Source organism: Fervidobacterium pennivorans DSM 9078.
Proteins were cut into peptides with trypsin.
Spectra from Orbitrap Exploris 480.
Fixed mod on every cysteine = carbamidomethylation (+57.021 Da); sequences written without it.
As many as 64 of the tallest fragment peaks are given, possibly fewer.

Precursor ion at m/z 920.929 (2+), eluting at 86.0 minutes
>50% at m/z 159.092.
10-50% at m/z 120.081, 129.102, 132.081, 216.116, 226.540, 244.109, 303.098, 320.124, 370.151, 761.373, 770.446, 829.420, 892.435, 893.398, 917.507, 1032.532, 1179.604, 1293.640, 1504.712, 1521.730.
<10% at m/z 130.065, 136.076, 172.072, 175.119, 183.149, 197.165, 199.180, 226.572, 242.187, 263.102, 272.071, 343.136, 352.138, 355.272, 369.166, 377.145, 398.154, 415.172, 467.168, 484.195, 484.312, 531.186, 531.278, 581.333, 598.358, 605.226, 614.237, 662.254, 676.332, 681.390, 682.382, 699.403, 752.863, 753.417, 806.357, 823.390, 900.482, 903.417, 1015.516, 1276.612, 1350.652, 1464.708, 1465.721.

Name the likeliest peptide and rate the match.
{"KLLENTAFDFNGNGWD": 0.99}

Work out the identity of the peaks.
120.081 -> F immonium; 159.092 -> W immonium; 172.072 -> internal NG; 242.187 -> b2; 244.109 -> internal GW; 263.102 -> internal FD; 320.124 -> y2; 343.136 -> internal NGNG; 355.272 -> b3; 377.145 -> y3; 415.172 -> internal GNGW; 484.312 -> b4; 531.186 -> y5-NH3; 581.333 -> b5-NH3; 598.358 -> b5; 662.254 -> y6; 681.390 -> b6-H2O; 682.382 -> b6-NH3; 699.403 -> b6; 752.863 -> b14-NH3²⁺; 753.417 -> b7-NH3; 761.373 -> b14²⁺; 770.446 -> b7; 900.482 -> b8-NH3; 917.507 -> b8; 1015.516 -> b9-NH3; 1032.532 -> b9; 1179.604 -> b10; 1276.612 -> b11-NH3; 1293.640 -> b11; 1464.708 -> b13; 1465.721 -> b13 isotope; 1504.712 -> b14-NH3; 1521.730 -> b14

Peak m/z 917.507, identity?
What appears at m/z 917.507 is b8, namely the first 8 residues (KLLENTAF), charge 1+.

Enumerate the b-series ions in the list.
b2, b3, b4, b5, b6, b7, b8, b9, b10, b11, b13 and b14.

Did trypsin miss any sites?
No cut occurred after K1, so the count is 1.